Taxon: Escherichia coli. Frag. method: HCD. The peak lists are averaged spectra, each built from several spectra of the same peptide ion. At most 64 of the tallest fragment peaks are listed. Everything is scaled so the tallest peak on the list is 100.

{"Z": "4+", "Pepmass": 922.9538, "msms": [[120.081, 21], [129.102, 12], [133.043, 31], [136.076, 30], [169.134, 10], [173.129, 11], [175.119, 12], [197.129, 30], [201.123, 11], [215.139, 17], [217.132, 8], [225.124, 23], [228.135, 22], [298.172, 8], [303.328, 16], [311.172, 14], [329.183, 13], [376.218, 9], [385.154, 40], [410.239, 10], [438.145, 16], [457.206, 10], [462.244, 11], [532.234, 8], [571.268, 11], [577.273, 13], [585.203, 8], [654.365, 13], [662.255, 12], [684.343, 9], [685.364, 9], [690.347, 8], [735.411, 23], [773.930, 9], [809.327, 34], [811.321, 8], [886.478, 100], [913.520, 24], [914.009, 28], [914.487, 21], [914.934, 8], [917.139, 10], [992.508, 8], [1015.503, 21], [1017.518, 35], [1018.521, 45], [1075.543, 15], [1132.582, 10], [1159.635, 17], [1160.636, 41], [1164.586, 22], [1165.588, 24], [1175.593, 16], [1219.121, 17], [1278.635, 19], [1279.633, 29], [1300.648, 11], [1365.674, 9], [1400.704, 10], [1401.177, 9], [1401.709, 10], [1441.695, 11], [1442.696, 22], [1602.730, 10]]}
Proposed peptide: ANYQQTLRNLAQC(+57.02)GIRTVC(+57.02)YNFMPVLDWTR
Certainty: 90%
Molecular formula: C161H250N48O46S3
Bond coverage: 9 of 29
From protein: Mannonate dehydratase (uxuA, P24215)
Protein positions: 83-112
Protein's organism: Escherichia coli
Order not fixed by the main ion series: A1-Q12, C13-C19, P24-L26, W28-T29
Ions assigned: 120.081 F immonium, 133.043 C(cam) immonium, 136.076 Y immonium, 175.119 y1, 438.145 int C(+57.02)YN, 462.244 y3, 577.273 y4, 585.203 int C(+57.02)YNF, 886.478 y7, 1017.518 y8, 1018.521 y8 13C, 1164.586 y9, 1165.588 y9 13C, 1278.635 y10, 1279.633 y10 13C, 1401.709 b12, 1441.695 y11